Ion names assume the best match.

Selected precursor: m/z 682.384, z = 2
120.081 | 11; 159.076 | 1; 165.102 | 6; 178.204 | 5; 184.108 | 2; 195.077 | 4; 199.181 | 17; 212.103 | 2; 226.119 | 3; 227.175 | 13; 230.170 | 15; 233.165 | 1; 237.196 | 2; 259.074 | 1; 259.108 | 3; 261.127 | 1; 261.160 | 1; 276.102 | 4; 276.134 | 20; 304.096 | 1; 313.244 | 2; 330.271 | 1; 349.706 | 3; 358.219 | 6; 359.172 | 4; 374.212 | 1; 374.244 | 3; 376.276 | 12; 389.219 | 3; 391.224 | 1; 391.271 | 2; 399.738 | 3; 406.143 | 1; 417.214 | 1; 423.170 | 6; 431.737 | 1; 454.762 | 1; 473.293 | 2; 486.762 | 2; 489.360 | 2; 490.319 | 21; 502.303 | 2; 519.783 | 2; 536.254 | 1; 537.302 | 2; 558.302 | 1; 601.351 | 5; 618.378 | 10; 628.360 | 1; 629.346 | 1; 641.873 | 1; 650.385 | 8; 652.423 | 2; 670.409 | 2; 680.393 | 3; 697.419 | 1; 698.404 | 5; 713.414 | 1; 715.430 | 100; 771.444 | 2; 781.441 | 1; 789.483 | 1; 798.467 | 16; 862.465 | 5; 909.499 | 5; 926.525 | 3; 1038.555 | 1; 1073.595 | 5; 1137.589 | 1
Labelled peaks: 120.081 [immonium F]; 199.181 [a2]; 226.119 [int. PQ]; 227.175 [b2]; 230.170 [cleaved tag]; 233.165 [int. IF-28]; 261.160 [int. IF]; 276.102 [int. QM(+15.99)]; 276.134 [int. FQ]; 349.706 [y4-17^2]; 358.219 [y4^2]; 374.244 [b3]; 376.276 [y1]; 389.219 [int. IFQ]; 399.738 [y5-64^2]; 423.170 [int. FQM(+15.99)]; 431.737 [y5^2]; 473.293 [y2-17]; 490.319 [y2]; 502.303 [b4]; 536.254 [int. IFQM(+15.99)]; 601.351 [y3-17]; 618.378 [y3]; 650.385 [prec-64^2]; 697.419 [y4-18]; 698.404 [y4-17]; 715.430 [y4]; 798.467 [y5-64]; 862.465 [y5]; 926.525 [y6-64]; 1073.595 [y7-64]; 1137.589 [y7]
Likeliest peptide: LIFQM(+15.99)PQNK(+229.16), 99%
Mods: oxidation on M5 and a TMT 6/10/11-plex tag on K9
Molecular formula: C59[13C]4H103N14[15N]O16S
Calculated monoisotopic mass: 1362.7532 Da
Share of listed intensity explained: 81%
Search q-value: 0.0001
Observed mass: 1362.753 Da

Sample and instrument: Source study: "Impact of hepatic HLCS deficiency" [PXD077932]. The material is from Mus musculus. The sample: run type: fraction series; material: liver; genotype: Hlcs floxed; time: 24 h fasted; tmt mix: eGFP-injected control and iCre-injected Hlcs liver knockout; fraction: 7. Cleaved with trypsin. The instrument in this experiment was Orbitrap Fusion Lumos; ions were fragmented by HCD.